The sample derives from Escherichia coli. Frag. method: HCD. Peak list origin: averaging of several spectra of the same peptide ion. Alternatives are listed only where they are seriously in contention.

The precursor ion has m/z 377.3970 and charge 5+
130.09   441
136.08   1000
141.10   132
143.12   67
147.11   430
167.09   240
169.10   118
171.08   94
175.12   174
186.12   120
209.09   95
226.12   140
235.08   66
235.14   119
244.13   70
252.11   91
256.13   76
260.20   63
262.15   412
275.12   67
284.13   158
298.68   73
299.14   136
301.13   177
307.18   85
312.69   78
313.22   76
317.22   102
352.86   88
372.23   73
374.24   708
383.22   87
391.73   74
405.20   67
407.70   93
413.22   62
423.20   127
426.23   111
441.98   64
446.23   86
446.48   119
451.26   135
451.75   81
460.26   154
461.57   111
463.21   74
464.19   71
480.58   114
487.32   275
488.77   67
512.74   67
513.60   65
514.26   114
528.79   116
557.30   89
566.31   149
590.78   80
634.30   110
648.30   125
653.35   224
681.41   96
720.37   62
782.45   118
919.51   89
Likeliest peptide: TDKVYY(cam)HHTGHIGGIK (secure)
Modified residues: carbamidomethylation on Y6 | Intensity explained: 52% | Cleavages seen: 13 of 15 | Source protein: Large ribosomal subunit protein uL13 (rplM, P0AA10) | Residues whose order the peaks leave open: T1-K3
Assignments: 136.08 (imm(Y)), 374.24 (y4), 130.09 (y1-17), 147.11 (y1), 487.32 (y5), 460.26 (y9(2+)), 451.26 (y9-18(2+)), 782.45 (y8), 528.79 (y10(2+)), 480.58 (y12(3+)), 426.23 (y11(3+)), 317.22 (y3), 681.41 (y7), 919.51 (y9), 352.86 (y10(3+)), 383.22 (y8-17(2+)), 307.18 (y9(3+)), 451.75 (y9-18(2+) iso1), 312.69 (y6(2+)), 391.73 (y8(2+)), 244.13 (internal DK), 275.12 (internal HH), 405.20 (b6-18(2+)), 513.60 (y13(3+)), 260.20 (y2), 720.37 (y12(2+))